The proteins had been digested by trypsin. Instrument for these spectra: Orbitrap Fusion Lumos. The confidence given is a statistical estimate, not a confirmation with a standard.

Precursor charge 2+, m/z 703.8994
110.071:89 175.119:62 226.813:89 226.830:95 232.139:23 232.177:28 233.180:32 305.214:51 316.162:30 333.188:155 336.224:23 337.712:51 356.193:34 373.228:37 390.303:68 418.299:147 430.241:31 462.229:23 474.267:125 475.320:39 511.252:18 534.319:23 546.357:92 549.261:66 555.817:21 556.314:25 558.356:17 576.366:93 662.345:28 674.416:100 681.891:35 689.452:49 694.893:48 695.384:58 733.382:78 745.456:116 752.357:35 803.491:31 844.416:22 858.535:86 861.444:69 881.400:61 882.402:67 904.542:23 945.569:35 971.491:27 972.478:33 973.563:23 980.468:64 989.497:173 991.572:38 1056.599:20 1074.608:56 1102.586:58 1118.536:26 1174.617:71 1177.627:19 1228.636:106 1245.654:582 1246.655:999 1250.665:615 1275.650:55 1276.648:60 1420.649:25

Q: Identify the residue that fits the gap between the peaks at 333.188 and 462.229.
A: With a residue mass of 129.043, glutamate (E) matches the gap of 129.041.

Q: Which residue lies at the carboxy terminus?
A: Arginine, symbol R.

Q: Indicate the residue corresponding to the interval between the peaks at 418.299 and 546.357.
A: The interval measures 128.058 and matches glutamine (Q), residue mass 128.059.

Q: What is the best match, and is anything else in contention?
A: [TMTpro]-LQQALSETGR
Assignment confidence: very high

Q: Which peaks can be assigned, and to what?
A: 989.497 -> y(9), 333.188 -> y(3), 418.299 -> b(1), 745.456 -> b(4), 674.416 -> b(3), 546.357 -> b(2), 858.535 -> b(5), 733.382 -> y(7), 861.444 -> y(8), 390.303 -> a(1), 549.261 -> y(5), 175.119 -> y(1), 695.384 -> precursor-17^2, 1074.608 -> b(7), 305.214 -> cleaved tag, 694.893 -> precursor-18^2, 945.569 -> b(6), 972.478 -> y(9)-17, 316.162 -> y(3)-17, 662.345 -> y(6), 971.491 -> y(9)-18, 462.229 -> y(4), 232.139 -> y(2), 844.416 -> y(8)-17, 1056.599 -> b(7)-18
Looks chimeric with: [TMTpro]-GITINTSHVEYDTPTR, charge 3, m/z 703.37; its peaks: 474.267 -> y(4), 475.320 -> b(2), 576.366 -> b(3), 689.452 -> b(4), 752.357 -> y(6), 803.491 -> b(5), 881.400 -> y(7), 904.542 -> b(6), 980.468 -> y(8), 991.572 -> b(7)